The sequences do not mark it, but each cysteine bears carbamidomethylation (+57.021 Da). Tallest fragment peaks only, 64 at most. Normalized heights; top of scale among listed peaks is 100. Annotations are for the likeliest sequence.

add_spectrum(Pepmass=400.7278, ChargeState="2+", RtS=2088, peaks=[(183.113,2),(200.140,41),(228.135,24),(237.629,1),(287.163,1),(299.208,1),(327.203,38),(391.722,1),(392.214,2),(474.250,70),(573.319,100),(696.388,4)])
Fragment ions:
y_4 474.250
y_4^2+ 237.629
y_5 573.319
y_5^2+ 287.163
b_2 228.135
b_3 327.203
a_2 200.140
a_3 299.208
precursor-H2O^2+ 391.722
precursor-NH3^2+ 392.214
Call: NIVPMAR (0.80)

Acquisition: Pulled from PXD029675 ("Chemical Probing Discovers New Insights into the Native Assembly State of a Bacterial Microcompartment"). Derived from Salmonella enterica subsp. enterica serovar Typhimurium str. LT2. Experimental condition: strain: LT2; treatment: DSSO cross-linker. Protease: trypsin. The instrument in this experiment was Orbitrap Fusion Lumos; ions were fragmented by CID.